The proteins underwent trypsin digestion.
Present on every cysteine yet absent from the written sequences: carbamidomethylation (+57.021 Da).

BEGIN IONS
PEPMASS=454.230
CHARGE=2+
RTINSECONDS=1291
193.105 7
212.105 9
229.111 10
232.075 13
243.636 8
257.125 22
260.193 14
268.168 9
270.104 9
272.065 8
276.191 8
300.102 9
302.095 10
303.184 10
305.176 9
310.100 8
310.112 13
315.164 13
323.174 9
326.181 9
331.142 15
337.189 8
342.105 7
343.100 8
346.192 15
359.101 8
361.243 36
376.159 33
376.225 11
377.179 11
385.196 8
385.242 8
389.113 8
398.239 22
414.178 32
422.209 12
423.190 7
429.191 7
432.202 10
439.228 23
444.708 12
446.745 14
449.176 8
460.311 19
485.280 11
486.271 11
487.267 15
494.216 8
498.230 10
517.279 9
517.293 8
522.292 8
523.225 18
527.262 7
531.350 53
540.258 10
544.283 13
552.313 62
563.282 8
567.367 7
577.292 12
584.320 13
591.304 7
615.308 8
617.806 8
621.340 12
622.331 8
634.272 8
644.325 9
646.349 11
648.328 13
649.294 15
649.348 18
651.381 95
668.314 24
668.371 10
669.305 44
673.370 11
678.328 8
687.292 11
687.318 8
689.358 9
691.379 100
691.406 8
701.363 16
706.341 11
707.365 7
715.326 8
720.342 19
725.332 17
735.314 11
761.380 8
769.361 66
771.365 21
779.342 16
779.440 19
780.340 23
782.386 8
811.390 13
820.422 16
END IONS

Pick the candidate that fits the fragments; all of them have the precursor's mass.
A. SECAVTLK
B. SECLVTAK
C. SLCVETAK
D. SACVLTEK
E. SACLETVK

Candidate A, SECAVTLK. Matching b and y ions: 7 for A, 4 for B, 1 for C, 1 for D and 1 for E.

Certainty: confident, 99%
Fragment ions: [(691.38, "y6"), (531.35, "y5"), (361.24, "y3"), (460.31, "y4"), (820.42, "y7"), (346.19, "y6^2"), (260.19, "y2"), (673.37, "y6-H2O"), (337.19, "y6-H2O^2"), (359.10, "b3-H2O")]